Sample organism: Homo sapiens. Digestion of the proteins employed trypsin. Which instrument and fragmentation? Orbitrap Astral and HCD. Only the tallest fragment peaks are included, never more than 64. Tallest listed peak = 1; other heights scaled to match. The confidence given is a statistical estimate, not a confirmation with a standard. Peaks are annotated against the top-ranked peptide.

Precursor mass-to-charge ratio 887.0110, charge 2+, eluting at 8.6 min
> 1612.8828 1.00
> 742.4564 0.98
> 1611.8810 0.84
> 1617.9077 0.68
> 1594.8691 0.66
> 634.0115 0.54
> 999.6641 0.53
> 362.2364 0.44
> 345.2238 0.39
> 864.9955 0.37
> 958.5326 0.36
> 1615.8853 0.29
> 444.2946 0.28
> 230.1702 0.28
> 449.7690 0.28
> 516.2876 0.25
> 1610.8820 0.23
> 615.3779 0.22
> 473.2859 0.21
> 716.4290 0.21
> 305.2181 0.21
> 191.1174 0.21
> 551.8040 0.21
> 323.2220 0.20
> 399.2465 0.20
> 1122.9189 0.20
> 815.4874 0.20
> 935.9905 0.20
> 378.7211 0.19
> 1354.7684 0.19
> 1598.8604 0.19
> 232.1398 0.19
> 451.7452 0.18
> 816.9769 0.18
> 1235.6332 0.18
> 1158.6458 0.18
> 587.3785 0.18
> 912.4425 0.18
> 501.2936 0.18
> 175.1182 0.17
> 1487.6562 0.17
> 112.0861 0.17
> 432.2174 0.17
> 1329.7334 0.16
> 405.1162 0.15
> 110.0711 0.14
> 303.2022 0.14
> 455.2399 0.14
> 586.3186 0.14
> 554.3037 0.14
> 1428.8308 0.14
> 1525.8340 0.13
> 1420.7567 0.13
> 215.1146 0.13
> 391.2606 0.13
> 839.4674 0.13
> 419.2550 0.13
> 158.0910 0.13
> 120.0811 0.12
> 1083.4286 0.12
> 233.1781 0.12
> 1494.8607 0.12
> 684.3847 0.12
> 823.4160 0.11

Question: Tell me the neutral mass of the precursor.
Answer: Multiplying (m/z − 1.00728) by 2 gives a neutral mass of 1772.007 Da.

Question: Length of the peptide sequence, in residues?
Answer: 15 residues long.

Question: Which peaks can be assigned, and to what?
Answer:
  742.4564 y7
  362.2364 b1
  345.2238 y3
  958.5326 y9
  444.2946 y4
  615.3779 b4
  716.4290 b5
  815.4874 b6
  1354.7684 y13
  232.1398 y2
  1158.6458 y11
  175.1182 y1
  112.0861 imm R-NH3
  1329.7334 b11
  215.1146 y2-NH3
  391.2606 a2
  839.4674 y8-H2O
  419.2550 b2
  158.0910 y1-NH3

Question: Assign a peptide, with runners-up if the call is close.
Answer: (tmtpro)-GGPVTVTDANLVLGR
Estimated probability: 0.99

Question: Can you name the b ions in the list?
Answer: b1, b2, b4, b5, b6 and b11.

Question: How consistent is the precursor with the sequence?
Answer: With a calculated m/z of 887.0131, the error comes to -2.4 ppm.

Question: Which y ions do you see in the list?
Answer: y1, y2, y3, y4, y7, y9, y11 and y13.

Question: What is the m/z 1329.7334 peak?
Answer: That peak, m/z 1329.7334, is b11: the first 11 residues (GGPVTVTDANL), charge 1+.